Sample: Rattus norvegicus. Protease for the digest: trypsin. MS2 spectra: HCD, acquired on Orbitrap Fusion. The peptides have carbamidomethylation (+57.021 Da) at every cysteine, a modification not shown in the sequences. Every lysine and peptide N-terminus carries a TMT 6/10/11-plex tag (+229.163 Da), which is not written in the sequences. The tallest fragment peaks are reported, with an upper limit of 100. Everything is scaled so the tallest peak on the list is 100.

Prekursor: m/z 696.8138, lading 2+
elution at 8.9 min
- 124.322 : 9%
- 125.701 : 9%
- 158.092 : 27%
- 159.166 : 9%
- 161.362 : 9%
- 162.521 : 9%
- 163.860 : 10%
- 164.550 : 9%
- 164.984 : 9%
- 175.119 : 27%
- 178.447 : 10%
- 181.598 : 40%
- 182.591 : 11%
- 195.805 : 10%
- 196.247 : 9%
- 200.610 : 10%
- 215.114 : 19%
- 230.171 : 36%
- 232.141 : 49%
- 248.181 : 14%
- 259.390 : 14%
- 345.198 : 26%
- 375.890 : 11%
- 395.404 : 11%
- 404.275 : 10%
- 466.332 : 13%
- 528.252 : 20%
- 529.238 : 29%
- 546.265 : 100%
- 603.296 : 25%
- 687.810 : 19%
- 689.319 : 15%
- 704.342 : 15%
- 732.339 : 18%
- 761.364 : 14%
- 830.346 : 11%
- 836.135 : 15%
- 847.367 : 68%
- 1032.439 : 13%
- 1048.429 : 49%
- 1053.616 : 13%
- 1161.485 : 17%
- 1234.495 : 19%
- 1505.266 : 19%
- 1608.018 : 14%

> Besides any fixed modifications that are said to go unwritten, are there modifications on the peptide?
No, none.

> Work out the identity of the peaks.
175.119 → y1
232.141 → y2
546.265 → y5
1048.429 → y10
345.198 → b1
603.296 → b4
732.339 → b5
847.367 → b6
1032.439 → b8
1161.485 → b9
158.092 → y1-NH3
215.114 → y2-NH3
528.252 → y5-H2O
529.238 → y5-NH3
830.346 → b6-NH3
704.342 → a5
687.810 → precursor-H2O²⁺
230.171 → tag ion

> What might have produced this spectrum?
DGNSEDQGEGR - near certain, 99%